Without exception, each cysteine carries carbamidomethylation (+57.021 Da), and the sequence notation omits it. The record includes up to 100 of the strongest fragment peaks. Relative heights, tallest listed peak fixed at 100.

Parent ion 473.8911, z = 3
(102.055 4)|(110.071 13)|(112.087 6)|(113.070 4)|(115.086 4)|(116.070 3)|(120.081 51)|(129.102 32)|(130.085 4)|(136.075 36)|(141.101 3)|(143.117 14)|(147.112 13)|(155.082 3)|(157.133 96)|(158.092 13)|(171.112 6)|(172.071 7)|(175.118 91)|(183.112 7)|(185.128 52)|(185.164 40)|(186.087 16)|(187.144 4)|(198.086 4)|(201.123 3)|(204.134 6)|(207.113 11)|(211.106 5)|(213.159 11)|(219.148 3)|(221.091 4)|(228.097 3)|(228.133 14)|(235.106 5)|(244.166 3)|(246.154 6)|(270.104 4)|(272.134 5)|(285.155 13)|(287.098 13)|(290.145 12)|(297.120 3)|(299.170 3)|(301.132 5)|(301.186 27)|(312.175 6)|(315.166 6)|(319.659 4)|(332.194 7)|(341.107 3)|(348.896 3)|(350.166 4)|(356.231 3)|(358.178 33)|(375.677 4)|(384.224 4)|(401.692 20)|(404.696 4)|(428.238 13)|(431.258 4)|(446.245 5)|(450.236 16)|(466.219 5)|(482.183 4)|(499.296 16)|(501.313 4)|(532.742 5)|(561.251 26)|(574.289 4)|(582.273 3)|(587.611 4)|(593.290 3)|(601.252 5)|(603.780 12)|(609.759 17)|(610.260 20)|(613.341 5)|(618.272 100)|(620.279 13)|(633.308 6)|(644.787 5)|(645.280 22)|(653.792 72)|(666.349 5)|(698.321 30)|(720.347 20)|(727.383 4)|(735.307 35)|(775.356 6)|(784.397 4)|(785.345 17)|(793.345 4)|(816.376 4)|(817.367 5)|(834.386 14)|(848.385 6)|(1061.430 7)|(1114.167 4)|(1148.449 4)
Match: IANGDFSPGDRDR
Estimated confidence: 99%
Modified residues: none
Calculated mass: 1418.6539 Da
Backbone bonds with an ion: 9 of 12
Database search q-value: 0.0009
Marked peaks: 112.087 Imm-R-NH3; 120.081 Imm-F; 155.082 int. PG; 157.133 a2+; 158.092 y1-NH3+; 172.071 int. NG; 175.118 y1+; 185.128 b2+; 186.087 int. AN; 207.113 int. FS-CO; 235.106 int. FS; 272.134 y2-H2O+; 287.098 int. NGD; 290.145 y2+; 299.170 b3+; 358.178 y6++; 401.692 y7++; 428.238 y3-H2O+; 446.245 y3+; 466.219 y8-H2O++; 532.742 y9++; 561.251 y10++; 609.759 y11-NH3++; 610.260 y11-NH3++ 13C; 618.272 y11++; 644.787 y12-H2O++; 645.280 y12-NH3++; 653.792 y12++; 698.321 y6-NH3+; 785.345 b8-NH3+

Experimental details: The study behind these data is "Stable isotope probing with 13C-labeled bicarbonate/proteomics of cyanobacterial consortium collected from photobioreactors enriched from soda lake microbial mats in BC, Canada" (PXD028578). Sample organism: Phormidium sp. OSCR. Stable isotope probing with 13C-bicarbonate combined with metaproteomics was used to follow carbon transfer from the cyanobacterium Candidatus Phormidium alkaliphilum to heterotrophic members of an alkaliphilic soda-lake consortium. Cultures from a stirred photobioreactor received 2% 13C bicarbonate under a 16:8 h light:dark cycle. Samples were taken initially and at the end of each day and night over two days. Sample details: material: cell pellet; treatment: 13C-bicarbonate (2% 13C); setting: stirred photobioreactor, 16:8 h light:dark. Proteolysis: trypsin. Note that the data were acquired on Q Exactive with HCD fragmentation.